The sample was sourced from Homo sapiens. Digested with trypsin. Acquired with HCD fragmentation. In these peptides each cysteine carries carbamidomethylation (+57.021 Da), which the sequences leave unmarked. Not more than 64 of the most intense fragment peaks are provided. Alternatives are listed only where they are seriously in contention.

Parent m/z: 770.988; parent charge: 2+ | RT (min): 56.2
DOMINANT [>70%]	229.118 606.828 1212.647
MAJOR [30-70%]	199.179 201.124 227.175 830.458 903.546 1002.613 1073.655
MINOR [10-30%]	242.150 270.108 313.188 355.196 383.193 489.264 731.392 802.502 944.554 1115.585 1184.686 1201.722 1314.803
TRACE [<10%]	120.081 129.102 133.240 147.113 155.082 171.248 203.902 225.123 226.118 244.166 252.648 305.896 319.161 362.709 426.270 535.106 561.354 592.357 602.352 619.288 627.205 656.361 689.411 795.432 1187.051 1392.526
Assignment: LILQAVTLQTSLLK [firm]
Modified residues: none
Chemical formula: C71H129N17O20
Calculated monoisotopic mass: 1539.9600 Da
Backbone bonds with an ion: 9 of 13
Species: Homo sapiens
Precursor neutral mass: 1539.961 Da
Ion assignments: 147.11: y_1 | 561.35: y_5 | 689.41: y_6 | 802.50: y_7 | 903.55: y_8 | 1002.61: y_9 | 1073.66: y_10 | 1201.72: y_11 | 1314.80: y_12 | 227.18: b_2 | 129.10: y_1-H2O | 1184.69: y_11-NH3 | 592.36: y_11-H2O 2+ | 199.18: a_2 | 313.19: int(LQA) | 426.27: int(ILQA)